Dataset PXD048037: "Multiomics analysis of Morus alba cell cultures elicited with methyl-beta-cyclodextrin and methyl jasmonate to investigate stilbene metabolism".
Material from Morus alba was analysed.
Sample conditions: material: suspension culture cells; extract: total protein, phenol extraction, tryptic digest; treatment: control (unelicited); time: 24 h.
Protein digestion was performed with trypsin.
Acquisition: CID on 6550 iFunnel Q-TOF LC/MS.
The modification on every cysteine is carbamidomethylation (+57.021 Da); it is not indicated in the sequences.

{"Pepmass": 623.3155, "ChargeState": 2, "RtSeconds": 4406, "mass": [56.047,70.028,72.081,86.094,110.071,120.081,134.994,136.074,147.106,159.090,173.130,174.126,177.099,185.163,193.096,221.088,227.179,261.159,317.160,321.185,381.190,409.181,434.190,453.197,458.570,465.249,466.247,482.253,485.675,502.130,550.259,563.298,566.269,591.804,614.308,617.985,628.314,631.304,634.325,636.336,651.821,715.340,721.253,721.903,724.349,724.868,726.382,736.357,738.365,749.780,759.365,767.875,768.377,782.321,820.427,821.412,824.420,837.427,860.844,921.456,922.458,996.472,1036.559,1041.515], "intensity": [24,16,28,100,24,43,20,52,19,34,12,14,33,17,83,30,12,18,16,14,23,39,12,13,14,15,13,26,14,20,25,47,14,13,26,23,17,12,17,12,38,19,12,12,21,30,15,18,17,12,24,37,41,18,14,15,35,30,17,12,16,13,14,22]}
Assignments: 738.365 y6 | 837.427 y7 | 1041.515 y9 | 409.181 b4 | 381.190 a4 | 614.308 prec-H2O 2+ | 72.081 V immonium | 120.081 F immonium
Candidate peptides:
1. GFGFVVFESEK 85%
2. none of these 15%
Modified residues: none | Monoisotopic mass: 1244.6077 Da | Mass error: +7.0 ppm | Explained intensity: 15% | Cleavages seen: 3 of 10 | Source protein: Heterogeneous nuclear ribonucleoprotein 27C (L484_004859, W9QFM0) | Protein positions: 149-159 | Measured neutral mass: 1244.616 Da | Order not fixed by the main ion series: G1-F2, G3-F4, V6-K11